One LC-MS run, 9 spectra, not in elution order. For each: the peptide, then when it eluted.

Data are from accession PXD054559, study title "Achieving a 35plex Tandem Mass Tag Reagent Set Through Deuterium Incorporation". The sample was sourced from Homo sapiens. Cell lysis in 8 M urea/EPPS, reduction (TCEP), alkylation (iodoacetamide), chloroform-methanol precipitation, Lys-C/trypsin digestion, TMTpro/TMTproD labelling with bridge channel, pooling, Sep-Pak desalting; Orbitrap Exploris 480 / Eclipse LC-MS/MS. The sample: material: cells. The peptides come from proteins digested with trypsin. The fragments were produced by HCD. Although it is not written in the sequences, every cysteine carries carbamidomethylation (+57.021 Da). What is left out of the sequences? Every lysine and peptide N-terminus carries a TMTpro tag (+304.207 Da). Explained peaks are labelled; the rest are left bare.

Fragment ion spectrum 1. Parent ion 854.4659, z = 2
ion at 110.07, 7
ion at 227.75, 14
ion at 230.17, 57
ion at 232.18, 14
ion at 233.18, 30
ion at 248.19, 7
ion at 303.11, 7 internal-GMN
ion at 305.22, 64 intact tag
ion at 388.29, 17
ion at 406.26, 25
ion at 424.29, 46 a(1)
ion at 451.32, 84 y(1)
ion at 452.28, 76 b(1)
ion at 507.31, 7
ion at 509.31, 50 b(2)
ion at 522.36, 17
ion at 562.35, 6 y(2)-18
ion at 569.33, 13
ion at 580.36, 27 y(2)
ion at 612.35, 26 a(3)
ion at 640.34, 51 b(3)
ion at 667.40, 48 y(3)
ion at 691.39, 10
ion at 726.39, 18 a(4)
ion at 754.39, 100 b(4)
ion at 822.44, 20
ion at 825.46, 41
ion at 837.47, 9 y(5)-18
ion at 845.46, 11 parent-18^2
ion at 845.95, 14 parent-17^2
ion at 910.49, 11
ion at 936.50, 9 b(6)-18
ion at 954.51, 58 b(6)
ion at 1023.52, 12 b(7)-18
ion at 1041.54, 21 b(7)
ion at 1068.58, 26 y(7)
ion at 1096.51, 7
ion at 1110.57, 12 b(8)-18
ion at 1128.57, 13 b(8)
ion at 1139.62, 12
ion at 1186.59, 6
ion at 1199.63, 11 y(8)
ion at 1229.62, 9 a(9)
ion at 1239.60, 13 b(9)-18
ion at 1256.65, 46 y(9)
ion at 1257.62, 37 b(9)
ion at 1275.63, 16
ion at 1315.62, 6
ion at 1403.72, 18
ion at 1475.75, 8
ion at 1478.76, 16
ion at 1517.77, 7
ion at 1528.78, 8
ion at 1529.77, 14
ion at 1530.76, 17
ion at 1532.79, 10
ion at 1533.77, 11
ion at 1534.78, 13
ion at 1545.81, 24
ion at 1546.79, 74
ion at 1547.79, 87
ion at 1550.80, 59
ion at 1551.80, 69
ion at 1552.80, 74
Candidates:
#1 FGMNVTSSEK (99%)
Recorded at 45.1 min

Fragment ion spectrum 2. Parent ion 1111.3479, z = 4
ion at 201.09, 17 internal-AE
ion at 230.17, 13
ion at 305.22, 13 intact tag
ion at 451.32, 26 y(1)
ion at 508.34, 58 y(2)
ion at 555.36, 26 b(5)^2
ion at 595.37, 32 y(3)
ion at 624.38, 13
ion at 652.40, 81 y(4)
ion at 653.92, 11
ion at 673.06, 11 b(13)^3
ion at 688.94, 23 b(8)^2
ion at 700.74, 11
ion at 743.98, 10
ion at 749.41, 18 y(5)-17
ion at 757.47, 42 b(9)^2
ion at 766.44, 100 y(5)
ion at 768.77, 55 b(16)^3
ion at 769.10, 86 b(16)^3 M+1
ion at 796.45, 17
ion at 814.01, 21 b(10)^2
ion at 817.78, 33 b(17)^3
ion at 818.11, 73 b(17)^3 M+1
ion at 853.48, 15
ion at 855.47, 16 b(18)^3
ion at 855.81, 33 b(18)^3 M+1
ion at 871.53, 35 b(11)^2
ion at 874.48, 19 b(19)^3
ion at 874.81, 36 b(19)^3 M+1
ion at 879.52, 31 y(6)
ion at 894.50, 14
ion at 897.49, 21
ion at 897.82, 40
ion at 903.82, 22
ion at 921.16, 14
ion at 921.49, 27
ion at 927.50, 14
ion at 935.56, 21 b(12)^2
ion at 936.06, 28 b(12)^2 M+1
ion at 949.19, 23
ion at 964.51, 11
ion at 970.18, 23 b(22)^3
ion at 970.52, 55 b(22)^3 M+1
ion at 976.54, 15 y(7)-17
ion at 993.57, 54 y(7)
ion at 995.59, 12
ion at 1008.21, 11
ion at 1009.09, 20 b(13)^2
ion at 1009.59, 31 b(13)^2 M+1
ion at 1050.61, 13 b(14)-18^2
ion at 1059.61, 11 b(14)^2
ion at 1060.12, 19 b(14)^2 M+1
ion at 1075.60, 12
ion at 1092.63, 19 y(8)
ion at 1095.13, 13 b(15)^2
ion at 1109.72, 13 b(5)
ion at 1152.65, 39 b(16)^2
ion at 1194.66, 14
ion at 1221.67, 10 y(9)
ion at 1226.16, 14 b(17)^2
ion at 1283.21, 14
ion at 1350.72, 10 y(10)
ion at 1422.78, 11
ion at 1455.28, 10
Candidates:
#1 TIGTKPVAHIDQFTADM[Oxidation]LGSAELAEEVNLNGSGK (99%)
Recorded at 83.5 min

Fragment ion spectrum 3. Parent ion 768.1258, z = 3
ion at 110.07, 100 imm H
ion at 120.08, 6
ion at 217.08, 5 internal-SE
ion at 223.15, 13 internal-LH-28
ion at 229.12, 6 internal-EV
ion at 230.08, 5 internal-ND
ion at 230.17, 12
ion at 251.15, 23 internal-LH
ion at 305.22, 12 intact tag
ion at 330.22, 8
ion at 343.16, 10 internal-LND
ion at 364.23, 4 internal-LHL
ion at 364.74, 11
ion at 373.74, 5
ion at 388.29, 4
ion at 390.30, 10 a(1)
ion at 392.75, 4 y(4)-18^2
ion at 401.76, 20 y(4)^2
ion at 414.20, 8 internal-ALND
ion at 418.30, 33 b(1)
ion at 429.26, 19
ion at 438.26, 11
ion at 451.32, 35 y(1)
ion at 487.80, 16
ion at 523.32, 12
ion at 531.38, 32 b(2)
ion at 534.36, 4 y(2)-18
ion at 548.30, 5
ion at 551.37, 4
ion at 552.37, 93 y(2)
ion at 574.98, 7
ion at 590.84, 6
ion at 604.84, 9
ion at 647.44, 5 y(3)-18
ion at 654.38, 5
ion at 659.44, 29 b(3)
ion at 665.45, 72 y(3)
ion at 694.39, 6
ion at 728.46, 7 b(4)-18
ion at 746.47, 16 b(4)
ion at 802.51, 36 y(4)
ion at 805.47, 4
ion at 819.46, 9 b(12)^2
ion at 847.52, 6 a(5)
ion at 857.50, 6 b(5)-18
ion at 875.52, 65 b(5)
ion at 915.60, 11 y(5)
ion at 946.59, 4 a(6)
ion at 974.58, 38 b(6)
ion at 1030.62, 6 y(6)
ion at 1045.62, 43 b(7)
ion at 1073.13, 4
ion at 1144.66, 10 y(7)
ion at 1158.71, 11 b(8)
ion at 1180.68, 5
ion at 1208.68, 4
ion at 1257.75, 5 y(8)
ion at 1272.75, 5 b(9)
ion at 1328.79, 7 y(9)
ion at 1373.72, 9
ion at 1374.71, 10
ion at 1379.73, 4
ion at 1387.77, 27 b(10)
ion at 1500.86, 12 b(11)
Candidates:
#1 LIQSEVALNDLHLTK (99%)
Recorded at 81.9 min

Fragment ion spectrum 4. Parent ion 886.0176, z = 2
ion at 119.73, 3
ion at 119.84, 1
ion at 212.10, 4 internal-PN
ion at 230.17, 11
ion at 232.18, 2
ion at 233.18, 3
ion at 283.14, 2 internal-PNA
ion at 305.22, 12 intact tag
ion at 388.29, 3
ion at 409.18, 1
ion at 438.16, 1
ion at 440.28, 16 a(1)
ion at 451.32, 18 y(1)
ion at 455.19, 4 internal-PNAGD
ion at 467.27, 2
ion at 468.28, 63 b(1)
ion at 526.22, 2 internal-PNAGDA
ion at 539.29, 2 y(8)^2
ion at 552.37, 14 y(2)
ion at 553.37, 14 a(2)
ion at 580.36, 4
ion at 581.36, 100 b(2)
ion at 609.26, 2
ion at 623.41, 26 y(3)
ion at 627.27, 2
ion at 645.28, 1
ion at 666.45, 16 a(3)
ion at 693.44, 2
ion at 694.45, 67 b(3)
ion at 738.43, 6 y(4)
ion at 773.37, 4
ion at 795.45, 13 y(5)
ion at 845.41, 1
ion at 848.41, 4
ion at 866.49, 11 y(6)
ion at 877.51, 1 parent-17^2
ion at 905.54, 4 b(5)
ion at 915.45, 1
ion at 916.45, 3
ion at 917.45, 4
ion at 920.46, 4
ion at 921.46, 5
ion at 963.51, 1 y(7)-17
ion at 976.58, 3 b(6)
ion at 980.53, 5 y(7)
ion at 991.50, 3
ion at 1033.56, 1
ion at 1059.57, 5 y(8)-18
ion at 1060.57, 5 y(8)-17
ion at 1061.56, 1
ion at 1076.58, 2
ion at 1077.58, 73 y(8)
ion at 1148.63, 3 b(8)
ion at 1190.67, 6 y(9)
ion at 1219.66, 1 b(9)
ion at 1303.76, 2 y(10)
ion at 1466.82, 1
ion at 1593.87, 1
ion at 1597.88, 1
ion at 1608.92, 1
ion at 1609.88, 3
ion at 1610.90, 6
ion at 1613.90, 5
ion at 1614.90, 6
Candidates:
#1 YLIPNAGDATK (99%)
Recorded at 51.4 min

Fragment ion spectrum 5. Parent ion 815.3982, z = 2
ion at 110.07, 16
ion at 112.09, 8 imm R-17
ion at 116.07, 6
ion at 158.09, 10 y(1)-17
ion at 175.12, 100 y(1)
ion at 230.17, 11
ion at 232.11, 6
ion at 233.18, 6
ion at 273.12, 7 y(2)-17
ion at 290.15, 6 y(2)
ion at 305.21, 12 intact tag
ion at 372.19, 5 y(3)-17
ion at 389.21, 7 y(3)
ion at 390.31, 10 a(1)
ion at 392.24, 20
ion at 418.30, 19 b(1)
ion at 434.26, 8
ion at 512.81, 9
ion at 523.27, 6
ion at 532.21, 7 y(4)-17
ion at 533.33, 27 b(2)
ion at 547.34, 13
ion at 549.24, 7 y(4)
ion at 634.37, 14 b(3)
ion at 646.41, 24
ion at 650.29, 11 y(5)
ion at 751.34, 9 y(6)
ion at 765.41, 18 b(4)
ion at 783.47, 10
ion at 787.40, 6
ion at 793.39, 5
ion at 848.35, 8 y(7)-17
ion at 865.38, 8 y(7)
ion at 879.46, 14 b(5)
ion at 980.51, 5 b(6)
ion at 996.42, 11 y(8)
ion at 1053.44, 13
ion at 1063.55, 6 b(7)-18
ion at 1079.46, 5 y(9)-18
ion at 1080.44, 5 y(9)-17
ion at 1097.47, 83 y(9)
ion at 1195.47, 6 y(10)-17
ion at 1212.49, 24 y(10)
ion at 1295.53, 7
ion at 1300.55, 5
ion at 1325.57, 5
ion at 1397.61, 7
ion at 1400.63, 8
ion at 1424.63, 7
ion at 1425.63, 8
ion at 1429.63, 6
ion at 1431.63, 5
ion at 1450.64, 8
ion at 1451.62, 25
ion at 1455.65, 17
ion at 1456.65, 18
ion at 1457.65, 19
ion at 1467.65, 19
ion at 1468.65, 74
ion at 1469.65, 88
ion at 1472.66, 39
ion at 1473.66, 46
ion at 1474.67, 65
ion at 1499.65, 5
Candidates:
#1 LDTMNTTCVDR (99%)
Recorded at 30.0 min

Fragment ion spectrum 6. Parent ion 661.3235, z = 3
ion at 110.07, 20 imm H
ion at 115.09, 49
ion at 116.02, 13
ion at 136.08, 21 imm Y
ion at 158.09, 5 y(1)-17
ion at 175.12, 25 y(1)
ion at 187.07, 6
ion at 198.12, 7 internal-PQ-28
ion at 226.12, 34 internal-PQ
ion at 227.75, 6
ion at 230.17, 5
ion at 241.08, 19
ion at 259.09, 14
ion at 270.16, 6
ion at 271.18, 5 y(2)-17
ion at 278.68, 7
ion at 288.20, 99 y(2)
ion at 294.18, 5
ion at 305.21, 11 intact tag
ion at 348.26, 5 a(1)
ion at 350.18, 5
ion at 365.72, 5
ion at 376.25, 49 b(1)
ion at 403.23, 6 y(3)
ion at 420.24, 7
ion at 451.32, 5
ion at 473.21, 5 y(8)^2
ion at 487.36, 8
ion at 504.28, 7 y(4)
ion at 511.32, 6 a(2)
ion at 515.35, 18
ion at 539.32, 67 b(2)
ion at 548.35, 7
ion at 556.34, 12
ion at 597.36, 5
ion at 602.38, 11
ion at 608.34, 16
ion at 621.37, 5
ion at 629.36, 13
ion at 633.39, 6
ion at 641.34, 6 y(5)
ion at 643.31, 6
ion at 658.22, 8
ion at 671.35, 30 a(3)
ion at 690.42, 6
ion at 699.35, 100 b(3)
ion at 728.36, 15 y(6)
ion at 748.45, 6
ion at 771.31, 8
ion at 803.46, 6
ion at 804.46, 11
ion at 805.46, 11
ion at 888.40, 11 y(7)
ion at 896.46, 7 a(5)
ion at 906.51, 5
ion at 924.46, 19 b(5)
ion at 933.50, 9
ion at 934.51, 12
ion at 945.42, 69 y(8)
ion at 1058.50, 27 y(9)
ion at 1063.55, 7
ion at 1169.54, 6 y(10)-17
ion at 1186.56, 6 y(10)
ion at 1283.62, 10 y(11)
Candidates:
#1 AYCPQIGCSHTDIR (99%)
Recorded at 24.4 min

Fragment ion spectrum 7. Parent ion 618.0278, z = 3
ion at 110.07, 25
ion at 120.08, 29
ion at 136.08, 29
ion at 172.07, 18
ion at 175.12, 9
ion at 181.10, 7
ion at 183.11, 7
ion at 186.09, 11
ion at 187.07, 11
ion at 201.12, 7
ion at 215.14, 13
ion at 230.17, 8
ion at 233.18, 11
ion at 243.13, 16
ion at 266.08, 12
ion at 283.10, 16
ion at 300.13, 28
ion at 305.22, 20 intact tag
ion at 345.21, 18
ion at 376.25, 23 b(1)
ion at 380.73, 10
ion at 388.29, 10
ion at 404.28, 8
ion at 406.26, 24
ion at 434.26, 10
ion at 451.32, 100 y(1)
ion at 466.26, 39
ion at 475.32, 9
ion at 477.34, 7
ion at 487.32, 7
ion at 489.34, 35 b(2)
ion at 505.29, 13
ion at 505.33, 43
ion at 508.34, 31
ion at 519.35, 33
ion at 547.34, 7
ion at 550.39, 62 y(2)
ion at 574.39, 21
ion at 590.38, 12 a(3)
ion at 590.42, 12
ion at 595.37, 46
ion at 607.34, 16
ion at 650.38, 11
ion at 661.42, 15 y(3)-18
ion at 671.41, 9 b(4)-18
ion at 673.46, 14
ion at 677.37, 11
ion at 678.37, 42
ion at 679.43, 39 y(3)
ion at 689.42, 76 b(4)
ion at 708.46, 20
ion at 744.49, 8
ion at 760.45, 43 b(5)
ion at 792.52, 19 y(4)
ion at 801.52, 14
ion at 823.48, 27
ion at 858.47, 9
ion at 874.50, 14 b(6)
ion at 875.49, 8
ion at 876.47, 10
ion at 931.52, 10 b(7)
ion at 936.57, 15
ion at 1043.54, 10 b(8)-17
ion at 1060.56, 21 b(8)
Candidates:
#1 ALEAANGELEVK (99%)
Recorded at 53.2 min

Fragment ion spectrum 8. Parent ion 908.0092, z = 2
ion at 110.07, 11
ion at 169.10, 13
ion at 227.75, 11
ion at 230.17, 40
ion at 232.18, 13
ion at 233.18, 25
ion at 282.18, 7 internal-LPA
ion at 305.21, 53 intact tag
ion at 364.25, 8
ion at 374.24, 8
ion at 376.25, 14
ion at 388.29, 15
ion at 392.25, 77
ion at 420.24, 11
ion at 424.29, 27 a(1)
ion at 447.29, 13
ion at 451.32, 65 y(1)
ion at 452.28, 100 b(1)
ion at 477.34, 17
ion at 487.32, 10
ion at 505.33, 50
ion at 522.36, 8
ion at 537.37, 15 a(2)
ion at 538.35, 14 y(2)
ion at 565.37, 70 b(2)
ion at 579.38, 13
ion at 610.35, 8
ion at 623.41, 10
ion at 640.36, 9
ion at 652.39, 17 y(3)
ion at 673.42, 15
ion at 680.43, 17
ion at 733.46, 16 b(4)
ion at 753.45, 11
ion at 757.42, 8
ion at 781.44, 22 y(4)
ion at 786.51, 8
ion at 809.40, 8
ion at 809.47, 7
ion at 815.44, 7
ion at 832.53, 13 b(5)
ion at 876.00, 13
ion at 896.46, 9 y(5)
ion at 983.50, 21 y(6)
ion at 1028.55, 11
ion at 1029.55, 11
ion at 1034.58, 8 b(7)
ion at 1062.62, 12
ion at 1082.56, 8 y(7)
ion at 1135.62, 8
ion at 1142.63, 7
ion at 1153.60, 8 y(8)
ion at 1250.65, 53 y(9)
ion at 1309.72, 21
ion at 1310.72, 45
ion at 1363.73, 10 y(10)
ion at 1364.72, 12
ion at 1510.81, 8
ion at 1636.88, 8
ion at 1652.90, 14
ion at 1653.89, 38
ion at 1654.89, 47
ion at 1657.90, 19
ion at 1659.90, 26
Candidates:
#1 FLPAVSDENSK (99%)
Further peaks fit a co-eluting peptide: SIPALSMETQK, 2+, precursor 907.03. Ions: b(2) 505.33, y(2) 579.38, b(4) 673.42, y(3) 680.43, b(5) 786.51, y(4) 809.47
Recorded at 58.4 min

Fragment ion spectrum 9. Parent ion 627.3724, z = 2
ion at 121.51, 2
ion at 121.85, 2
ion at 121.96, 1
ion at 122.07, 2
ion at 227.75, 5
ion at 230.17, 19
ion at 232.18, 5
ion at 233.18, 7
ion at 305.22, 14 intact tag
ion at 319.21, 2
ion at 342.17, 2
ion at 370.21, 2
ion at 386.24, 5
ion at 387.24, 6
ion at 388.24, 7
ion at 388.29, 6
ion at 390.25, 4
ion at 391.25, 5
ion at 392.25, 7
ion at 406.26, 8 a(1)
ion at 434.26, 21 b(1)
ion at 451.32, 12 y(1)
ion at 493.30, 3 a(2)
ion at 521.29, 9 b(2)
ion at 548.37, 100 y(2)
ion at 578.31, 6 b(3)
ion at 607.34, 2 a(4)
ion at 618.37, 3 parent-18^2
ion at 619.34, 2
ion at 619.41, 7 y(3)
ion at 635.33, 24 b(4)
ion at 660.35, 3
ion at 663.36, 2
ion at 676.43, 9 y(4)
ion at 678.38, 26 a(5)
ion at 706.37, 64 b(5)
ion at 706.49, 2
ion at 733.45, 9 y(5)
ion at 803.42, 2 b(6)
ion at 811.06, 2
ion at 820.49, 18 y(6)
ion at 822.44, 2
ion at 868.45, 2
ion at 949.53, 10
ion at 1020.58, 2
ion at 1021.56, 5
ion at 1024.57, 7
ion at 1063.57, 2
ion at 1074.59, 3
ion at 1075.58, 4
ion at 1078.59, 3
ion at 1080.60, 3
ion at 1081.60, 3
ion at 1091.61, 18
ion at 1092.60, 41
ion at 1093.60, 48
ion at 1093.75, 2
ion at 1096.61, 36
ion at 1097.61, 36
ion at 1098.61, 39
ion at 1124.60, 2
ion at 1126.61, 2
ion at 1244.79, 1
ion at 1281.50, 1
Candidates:
#1 ESGGAPK (99%)
Recorded at 12.9 min